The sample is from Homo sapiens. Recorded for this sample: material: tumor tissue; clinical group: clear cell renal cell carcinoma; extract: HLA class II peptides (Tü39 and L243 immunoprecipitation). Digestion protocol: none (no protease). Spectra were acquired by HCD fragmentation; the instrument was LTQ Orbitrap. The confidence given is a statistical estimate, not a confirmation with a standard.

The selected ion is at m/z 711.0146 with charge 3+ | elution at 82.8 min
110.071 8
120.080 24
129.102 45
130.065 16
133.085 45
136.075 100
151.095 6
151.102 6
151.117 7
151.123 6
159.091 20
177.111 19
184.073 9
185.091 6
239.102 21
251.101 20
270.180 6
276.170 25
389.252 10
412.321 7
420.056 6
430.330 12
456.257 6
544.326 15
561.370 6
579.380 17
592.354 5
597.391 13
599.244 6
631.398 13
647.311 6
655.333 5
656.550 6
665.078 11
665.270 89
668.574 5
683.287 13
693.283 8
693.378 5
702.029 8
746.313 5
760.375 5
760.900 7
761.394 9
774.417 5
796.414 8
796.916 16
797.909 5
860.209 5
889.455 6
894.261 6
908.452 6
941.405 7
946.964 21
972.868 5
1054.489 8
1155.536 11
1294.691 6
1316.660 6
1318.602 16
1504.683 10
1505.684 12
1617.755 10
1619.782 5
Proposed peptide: FKLWYTLDRAPEAWDYG
Match confidence: 90%
Also possible: none
Elemental formula: C103H139N23O27
Theoretical neutral mass: 2130.0211 Da
Cleavages seen: 7 of 16
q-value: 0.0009
Protein: NADH-cytochrome b5 reductase 3 (CYB5R3, P00387)
Location: 233-249
Precursor neutral mass: 2130.022 Da
Residues the ladder does not order: F1-K2, W4-A10, P11-E12, Y16-G17
Assigned peaks:
120.080 → Imm-F
136.075 → Imm-Y
159.091 → Imm-W
239.102 → y2
276.170 → b2
389.252 → b3
456.257 → internal LDRA
599.244 → internal PEAWD
760.900 → b12++
796.414 → b13++
889.455 → b14++
946.964 → b15++
1294.691 → b10